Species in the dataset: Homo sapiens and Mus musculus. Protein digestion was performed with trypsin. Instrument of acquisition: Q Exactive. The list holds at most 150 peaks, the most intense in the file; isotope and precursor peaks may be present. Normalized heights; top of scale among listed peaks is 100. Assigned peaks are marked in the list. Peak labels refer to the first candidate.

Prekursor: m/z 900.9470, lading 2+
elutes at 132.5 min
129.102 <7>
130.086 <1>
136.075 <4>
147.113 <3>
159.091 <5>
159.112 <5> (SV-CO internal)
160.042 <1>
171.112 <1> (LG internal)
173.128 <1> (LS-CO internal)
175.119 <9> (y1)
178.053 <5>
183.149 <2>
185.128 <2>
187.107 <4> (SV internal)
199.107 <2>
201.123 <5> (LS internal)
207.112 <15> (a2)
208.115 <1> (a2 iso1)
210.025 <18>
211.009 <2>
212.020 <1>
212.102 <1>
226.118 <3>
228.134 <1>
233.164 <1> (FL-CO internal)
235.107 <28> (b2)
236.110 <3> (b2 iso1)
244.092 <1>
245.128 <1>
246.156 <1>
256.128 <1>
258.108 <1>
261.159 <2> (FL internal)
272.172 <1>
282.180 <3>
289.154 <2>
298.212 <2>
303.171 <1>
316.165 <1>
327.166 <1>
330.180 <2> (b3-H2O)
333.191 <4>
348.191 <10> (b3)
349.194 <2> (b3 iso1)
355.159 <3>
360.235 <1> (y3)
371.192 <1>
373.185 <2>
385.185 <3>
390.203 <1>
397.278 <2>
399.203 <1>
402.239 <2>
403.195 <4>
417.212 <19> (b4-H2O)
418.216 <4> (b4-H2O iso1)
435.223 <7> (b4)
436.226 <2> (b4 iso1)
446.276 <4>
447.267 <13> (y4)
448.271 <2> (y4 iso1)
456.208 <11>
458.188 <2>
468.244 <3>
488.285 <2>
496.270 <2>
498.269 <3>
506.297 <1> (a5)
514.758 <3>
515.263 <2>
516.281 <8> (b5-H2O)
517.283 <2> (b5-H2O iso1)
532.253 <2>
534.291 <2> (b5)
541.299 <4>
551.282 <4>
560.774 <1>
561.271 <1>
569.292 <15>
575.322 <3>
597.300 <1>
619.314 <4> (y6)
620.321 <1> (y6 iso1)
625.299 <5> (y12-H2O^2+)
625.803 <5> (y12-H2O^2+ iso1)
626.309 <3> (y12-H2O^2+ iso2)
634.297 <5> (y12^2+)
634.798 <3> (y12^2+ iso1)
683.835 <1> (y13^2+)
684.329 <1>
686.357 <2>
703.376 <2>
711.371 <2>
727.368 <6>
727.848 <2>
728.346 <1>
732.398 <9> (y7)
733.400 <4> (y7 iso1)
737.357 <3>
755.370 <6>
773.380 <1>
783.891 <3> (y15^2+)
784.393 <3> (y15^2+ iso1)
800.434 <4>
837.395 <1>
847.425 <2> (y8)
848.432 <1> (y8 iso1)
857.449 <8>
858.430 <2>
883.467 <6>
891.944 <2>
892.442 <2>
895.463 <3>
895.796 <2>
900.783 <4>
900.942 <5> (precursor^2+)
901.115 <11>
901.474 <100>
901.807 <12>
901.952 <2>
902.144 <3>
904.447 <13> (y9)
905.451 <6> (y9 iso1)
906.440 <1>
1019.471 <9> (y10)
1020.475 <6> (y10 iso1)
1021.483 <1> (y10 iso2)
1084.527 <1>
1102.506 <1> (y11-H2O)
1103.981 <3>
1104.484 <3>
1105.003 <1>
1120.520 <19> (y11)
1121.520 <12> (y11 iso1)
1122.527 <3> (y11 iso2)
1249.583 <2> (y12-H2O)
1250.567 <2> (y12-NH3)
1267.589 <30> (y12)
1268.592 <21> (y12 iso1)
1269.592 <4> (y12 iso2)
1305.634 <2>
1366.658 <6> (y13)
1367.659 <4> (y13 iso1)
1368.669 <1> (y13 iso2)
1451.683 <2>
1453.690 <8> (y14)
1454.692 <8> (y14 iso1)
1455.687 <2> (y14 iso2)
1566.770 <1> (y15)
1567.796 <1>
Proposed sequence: SFLSVFTDGDLGDSGKR
Confidence: 99%
Runners-up: n/a
Molecular formula: C78H121N21O28; Calculated mass: 1799.8690 Da; Mass error: +5.8 ppm; Share of listed intensity explained: 50%; Bonds covered: 13 of 16; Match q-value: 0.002; Measured neutral mass: 1799.879 Da; Residues the ladder does not order: S1-F2, G12-D13, G15-K16